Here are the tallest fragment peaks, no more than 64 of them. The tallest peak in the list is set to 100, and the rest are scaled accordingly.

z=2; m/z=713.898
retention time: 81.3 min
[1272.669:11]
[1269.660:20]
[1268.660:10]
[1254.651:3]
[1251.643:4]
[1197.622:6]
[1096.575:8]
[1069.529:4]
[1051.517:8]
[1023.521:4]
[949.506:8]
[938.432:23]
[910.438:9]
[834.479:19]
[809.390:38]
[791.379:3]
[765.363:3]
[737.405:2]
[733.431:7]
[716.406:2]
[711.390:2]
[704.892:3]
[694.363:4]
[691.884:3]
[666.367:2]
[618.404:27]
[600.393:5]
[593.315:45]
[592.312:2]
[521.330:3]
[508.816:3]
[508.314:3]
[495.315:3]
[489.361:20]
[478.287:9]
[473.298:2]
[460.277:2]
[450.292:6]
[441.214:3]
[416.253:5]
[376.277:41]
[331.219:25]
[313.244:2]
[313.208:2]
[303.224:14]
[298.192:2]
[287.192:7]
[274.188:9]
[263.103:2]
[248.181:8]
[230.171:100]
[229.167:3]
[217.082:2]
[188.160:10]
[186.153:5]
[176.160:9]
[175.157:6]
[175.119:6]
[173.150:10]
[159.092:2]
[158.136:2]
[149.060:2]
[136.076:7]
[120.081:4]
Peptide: (+229.16)-TFDTDELK(+229.16)
Probability correct: 0.99
Other possibilities: none in contention
Formula: C58[13C]8H105N11[15N]2O21
Monoisotopic mass: 1425.7757 Da
From protein: CAAX box 1 homolog A (Human) (Rtl8b, Q9D1F0)
Organism: Mus musculus
Neutral mass: 1425.781 Da
Order not shown by the fragments: none
Annotation:
tag ion	230.17
b(3)	593.32
y(1)	376.28
b(5)	809.39
y(3)	618.40
b(1)	331.22
b(6)	938.43
y(2)	489.36
y(5)	834.48
a(1)	303.22
b(2)	478.29
a(6)	910.44
y(6)	949.51
y(7)	1096.58
b(7)	1051.52
y(4)	733.43
a(2)	450.29
y(3)-H2O	600.39
b(4)	694.36
imm F	120.08
a(7)	1023.52
b(5)-H2O	791.38
precursor-H2O++	704.89
b(2)-H2O	460.28
internal-DT	217.08
internal-FD	263.10
y(4)-NH3	716.41
a(4)	666.37

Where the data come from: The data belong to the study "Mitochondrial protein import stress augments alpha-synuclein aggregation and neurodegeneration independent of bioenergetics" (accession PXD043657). Organism: Mus musculus. Sample details: material: spinal cord, Triton X-100 insoluble fraction; extract: 0.5% Triton X-100 insoluble fraction. Cleavage enzyme: trypsin. Instrument | Orbitrap Fusion Lumos.